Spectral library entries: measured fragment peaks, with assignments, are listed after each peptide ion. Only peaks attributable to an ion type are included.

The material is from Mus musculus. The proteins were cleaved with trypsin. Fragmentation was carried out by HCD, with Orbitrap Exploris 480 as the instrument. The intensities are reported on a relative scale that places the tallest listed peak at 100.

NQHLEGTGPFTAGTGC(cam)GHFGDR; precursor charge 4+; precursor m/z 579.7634
110.072:42 imm(H)
120.081:80 imm(F)
175.119:69 y1
347.168:22 y3
453.189:36 y8++
493.888:17 y14+++
494.232:28 y4
503.716:20 y9++
532.224:100 y10++
567.745:61 y11++
618.261:50 y12++
688.316:26 y6
691.802:27 y13++
731.334:38 y14-H2O++
819.378:34 b8-H2O
837.382:58 b8
905.383:31 y8
1063.451:25 y10
Confidence in the match: 0.99

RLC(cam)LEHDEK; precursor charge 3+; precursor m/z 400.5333
110.071:100 imm(H)
112.087:27 imm(R-NH3)
129.102:91 y1-H2O
130.086:41 y1-NH3
133.042:16 imm(C(cam))
147.113:44 y1
215.614:16 b3++
258.145:68 y2-H2O
264.625:20 y4++
270.194:23 b2
276.156:38 y2
382.139:14 internal EHD
391.187:28 y3
394.531:30 precursor-H2O+++
394.860:16 precursor-NH3+++
405.210:29 b6++
430.223:51 b3
462.722:97 b7++
515.316:20 a4
527.242:25 b8++
528.244:39 y4
543.304:35 b4
644.360:16 a5
672.350:71 b5
Confidence in the match: 0.99

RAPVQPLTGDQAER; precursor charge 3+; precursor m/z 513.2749
163.102:7 b3++
175.118:20 y1
183.149:24 internal PL-CO
211.145:8 internal PL
228.146:13 b2
276.665:22 b5++
312.193:8 internal PLT
325.194:13 b3
424.267:51 b4
484.740:17 y9-H2O++
493.750:9 y9++
503.259:17 y4
524.330:14 a5
535.303:5 b5-NH3
552.326:100 b5
618.286:8 y5
675.307:33 y6
762.473:5 b7
776.352:83 y7
889.447:12 y8
968.470:6 y9-H2O
986.494:39 y9
Confidence in the match: 0.99